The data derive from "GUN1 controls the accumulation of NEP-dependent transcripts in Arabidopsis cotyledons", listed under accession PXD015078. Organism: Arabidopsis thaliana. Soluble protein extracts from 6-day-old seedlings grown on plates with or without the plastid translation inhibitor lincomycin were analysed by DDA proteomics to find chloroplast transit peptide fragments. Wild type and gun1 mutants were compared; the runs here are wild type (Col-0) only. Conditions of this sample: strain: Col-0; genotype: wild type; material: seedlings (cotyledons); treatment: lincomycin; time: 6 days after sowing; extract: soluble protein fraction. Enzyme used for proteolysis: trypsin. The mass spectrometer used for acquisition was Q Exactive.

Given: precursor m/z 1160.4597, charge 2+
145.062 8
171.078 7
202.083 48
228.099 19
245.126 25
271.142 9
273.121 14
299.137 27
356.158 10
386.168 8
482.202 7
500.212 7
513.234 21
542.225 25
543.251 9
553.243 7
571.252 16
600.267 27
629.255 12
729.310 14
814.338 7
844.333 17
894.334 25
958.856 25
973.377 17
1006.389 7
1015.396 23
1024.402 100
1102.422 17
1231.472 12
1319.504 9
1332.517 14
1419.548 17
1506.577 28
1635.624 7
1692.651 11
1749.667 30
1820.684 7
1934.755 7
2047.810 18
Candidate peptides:
- SGGAP[Oxidation]GGAGGESSTEEEDESHDEL [0.90]
Mods: oxidation on P5 | Intensity explained: 83% | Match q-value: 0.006 | Observed mass: 2318.905 Da | Residues whose order the peaks leave open: S1-G2, H21-L24
Identified fragments: 145.062 b2; 171.078 P[Oxidation]G internal; 202.083 b3; 228.099 P[Oxidation]GG internal; 245.126 a4; 273.121 b4; 299.137 GGAP[Oxidation] internal; 356.158 P[Oxidation]GGAG internal; 386.168 b5; 482.202 b7-H2O; 500.212 b7; 513.234 y4; 553.243 b8-H2O; 571.252 b8; 600.267 y5; 729.310 y6; 814.338 b11; 844.333 y7; 973.377 y8; 1015.396 y20-H2O(2+); 1024.402 y20(2+); 1102.422 y9; 1231.472 y10; 1332.517 y11; 1419.548 y12; 1506.577 y13; 1635.624 y14; 1692.651 y15; 1749.667 y16; 1820.684 y17; 1934.755 y19; 2047.810 y20